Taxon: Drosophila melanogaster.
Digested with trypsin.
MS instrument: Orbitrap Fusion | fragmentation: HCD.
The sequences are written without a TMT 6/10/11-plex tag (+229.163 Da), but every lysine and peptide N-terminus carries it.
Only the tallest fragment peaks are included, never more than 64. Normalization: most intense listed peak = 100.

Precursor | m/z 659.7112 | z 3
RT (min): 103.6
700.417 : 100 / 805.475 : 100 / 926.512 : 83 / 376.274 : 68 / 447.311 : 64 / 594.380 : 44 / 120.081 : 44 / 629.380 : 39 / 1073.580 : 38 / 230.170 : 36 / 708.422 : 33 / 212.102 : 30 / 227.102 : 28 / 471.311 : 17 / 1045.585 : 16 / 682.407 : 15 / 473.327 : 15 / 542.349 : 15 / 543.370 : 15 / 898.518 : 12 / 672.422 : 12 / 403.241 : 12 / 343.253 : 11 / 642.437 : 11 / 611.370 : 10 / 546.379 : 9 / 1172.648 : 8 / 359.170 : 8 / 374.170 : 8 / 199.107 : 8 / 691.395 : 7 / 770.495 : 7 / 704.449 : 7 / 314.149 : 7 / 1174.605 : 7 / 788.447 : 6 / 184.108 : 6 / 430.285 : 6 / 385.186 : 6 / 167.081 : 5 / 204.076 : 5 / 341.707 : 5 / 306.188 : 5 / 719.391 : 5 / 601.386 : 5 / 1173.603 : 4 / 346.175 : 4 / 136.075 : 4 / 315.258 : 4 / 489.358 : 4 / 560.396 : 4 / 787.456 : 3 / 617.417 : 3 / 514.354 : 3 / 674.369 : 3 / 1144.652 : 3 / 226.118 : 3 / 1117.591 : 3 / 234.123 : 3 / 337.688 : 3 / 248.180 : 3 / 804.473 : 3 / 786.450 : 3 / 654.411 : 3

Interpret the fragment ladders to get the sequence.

Precursor record: m/z 659.7112 | charge 3+ | neutral mass 1976.112 Da.

The y ions, taken from the C-terminus, build up from water plus a proton (19.018):
y1 376.274: +357.256 = K(+229.16)
y2 447.311: +71.037 = A
y3 594.380: +147.069 = F
y4 708.422: +114.042 = N
y5 805.475: +97.053 = P
Delta mass, final y ion to intact peptide (MH+): 1171.64 = residues left unassigned

b-ion series, N-terminus onward, starting at 1.007 (a proton):
b1 343.253: +342.246 = L/I with the terminal +229.16
b2 471.311: +128.058 = Q
b3 542.349: +71.038 = A
b4 629.380: +87.031 = S
b5 700.417: +71.037 = A
b7 926.512: +226.095 = maybe E + P; order not shown
b8 1073.580: +147.068 = F
b9 1172.648: +99.068 = V

What the steps support is LQASA[226.095 Da]FVPNFAK; they leave the rest open. Leu and Ile weigh the same, so both are written L.

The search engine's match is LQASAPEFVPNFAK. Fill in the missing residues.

The gap of 226.095 is PE, calculated 226.095.
The whole peptide comes to 1976.114 Da, against 1976.112 measured.

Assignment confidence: 0.99
Peak identities:
m/z 120.081: immonium F
m/z 184.108: internal-PN-CO
m/z 199.107: internal-PE-CO
m/z 212.102: internal-PN
m/z 227.102: internal-PE
m/z 230.170: cleaved tag
m/z 315.258: a1
m/z 343.253: b1
m/z 359.170: internal-PNF
m/z 374.170: internal-PEF
m/z 376.274: y1
m/z 403.241: y5++
m/z 430.285: y2-NH3
m/z 447.311: y2
m/z 471.311: b2
m/z 514.354: a3
m/z 542.349: b3
m/z 594.380: y3
m/z 601.386: a4
m/z 611.370: b4-H2O
m/z 629.380: b4
m/z 672.422: a5
m/z 682.407: b5-H2O
m/z 691.395: y4-NH3
m/z 700.417: b5
m/z 708.422: y4
m/z 788.447: y5-NH3
m/z 805.475: y5
m/z 898.518: a7
m/z 926.512: b7
m/z 1045.585: a8
m/z 1073.580: b8
m/z 1144.652: a9
m/z 1172.648: b9